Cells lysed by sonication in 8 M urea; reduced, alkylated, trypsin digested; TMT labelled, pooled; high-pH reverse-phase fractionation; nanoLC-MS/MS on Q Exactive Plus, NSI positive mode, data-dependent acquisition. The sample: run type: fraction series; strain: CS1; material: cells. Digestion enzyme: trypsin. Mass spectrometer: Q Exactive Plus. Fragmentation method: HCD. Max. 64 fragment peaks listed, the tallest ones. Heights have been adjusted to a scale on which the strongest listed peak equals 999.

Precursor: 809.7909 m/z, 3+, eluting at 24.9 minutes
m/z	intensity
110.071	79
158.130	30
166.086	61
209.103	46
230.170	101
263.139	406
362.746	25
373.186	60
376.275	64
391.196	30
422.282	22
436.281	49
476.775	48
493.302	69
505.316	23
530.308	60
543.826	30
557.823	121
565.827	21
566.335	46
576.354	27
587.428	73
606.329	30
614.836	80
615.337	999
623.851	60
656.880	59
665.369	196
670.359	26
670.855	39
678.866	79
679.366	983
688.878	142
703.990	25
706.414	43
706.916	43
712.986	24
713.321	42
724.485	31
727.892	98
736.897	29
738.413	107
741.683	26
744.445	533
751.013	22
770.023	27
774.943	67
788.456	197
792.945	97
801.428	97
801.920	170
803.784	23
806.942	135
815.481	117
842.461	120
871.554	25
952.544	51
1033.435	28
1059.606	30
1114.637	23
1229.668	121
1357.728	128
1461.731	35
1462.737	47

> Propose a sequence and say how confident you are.
[TMT6plex]-EK[TMT6plex]EVDAVM[Oxidation]VHAPAAEK[TMT6plex], probability 0.99

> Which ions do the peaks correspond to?
110.071	immonium H
230.170	cleaved tag
376.275	y1
476.775	y7++
505.316	y2
530.308	b5++
565.827	b6++
576.354	y3
688.878	b8++
738.413	b9++
744.445	y5
788.456	prec-CH4SO+++
803.784	prec-H2O+++
806.942	b10++
815.481	y6
842.461	b11++
952.544	y7
1059.606	b5